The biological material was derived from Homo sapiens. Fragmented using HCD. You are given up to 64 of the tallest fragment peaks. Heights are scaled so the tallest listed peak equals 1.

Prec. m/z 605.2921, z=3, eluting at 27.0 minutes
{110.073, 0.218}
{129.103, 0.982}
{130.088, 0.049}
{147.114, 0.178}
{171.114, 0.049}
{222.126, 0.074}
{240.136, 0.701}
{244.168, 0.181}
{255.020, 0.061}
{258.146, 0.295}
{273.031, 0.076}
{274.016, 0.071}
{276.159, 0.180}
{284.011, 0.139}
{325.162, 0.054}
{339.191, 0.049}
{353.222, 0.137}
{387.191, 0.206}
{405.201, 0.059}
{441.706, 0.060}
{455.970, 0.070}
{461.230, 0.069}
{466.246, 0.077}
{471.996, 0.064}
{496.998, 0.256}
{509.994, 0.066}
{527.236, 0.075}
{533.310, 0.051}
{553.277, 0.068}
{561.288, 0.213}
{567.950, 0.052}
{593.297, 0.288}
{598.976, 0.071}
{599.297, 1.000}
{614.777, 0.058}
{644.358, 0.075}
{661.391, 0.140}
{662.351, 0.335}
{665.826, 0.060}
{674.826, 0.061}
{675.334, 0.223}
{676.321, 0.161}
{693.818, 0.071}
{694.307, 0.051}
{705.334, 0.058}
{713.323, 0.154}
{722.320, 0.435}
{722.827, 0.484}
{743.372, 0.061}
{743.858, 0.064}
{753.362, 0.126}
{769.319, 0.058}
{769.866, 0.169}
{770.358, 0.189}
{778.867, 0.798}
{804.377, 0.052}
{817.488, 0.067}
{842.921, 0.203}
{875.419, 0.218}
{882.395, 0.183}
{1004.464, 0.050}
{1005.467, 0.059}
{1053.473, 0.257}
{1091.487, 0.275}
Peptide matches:
1. (ac)-SKLGSAHSEAENGVEEK, probability 0.99
Modifications: acetylation on the N-terminus
Monoisotopic mass: 1812.8490 Da
Error: +3.0 ppm
Protein: GRAM domain-containing protein 2B (GRAMD2B, Q96HH9)
Observed mass: 1812.854 Da
Residues whose order the peaks leave open: S5-A6, G13-V14
Marked peaks: 147.11 y1, 276.16 y2, 405.20 y3, 561.29 y5, 675.33 y6, 804.38 y7, 875.42 y8, 1004.46 y9, 1091.49 y10, 614.78 y11(2+), 693.82 y13(2+), 722.32 y14(2+), 778.87 y15(2+), 842.92 y16(2+), 258.15 b2, 705.33 b14(2+), 769.87 b15(2+), 129.10 y1-H2O, 130.09 y1-NH3, 387.19 y3-H2O, 713.32 y14-H2O(2+), 770.36 y15-NH3(2+), 240.14 b2-H2O, 353.22 b3-H2O, 461.23 b9-H2O(2+), 599.30 prec-H2O(3+), 171.11 internal-LG, 110.07 Imm-H, 722.83 y14(2+) 13C, 1005.47 y9 13C